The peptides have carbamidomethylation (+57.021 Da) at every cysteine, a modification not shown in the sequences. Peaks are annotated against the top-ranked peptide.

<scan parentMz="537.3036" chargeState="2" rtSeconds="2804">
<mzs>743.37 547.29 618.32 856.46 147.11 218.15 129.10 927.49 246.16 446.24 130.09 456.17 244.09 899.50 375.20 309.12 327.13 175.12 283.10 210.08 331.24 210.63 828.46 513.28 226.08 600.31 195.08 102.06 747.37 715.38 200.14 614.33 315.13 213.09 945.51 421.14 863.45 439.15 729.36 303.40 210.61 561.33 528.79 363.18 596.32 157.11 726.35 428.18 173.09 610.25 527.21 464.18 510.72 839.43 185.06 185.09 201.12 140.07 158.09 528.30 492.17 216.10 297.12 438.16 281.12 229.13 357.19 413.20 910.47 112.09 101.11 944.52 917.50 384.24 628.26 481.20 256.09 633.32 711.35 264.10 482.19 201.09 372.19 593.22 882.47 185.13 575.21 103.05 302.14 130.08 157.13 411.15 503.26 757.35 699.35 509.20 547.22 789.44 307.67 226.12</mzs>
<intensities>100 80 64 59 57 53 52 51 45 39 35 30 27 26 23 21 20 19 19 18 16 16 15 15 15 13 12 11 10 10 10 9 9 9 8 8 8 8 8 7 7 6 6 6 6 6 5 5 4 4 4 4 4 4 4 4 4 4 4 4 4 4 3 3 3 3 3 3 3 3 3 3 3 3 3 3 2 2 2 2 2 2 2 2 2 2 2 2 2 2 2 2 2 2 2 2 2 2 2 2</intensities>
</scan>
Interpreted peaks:
m/z 101.11: immonium K
m/z 102.06: immonium E
m/z 112.09: immonium R-NH3
m/z 129.10: y1-H2O
m/z 130.09: y1-NH3
m/z 147.11: y1
m/z 200.14: y2-H2O
m/z 201.12: y2-NH3
m/z 218.15: y2
m/z 307.67: b5²⁺
m/z 331.24: y3
m/z 363.18: b6-H2O²⁺
m/z 372.19: b6²⁺
m/z 384.24: b3
m/z 513.28: b4
m/z 528.30: precursor-H2O²⁺
m/z 528.79: precursor-NH3²⁺
m/z 561.33: y5
m/z 596.32: b5-H2O
m/z 614.33: b5
m/z 715.38: a6
m/z 726.35: b6-NH3
m/z 743.37: b6
m/z 789.44: y7
m/z 828.46: a7
m/z 839.43: b7-NH3
m/z 856.46: b7
m/z 899.50: a8
m/z 910.47: b8-NH3
m/z 917.50: y8
m/z 927.49: b8
Peptide: RQVETELAK
How sure: 99%
Formula: C45H80N14O16
Precursor mass error: +4.6 ppm
Share of listed intensity explained: 46%
Bond coverage: 8 of 8
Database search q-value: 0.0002
Protein match: Sphingosine-1-phosphate lyase (Sply, Q9V7Y2)

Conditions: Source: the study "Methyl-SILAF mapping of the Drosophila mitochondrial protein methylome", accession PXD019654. Taxon: Drosophila melanogaster. The peptides result from digestion with trypsin. Fragmentation | HCD.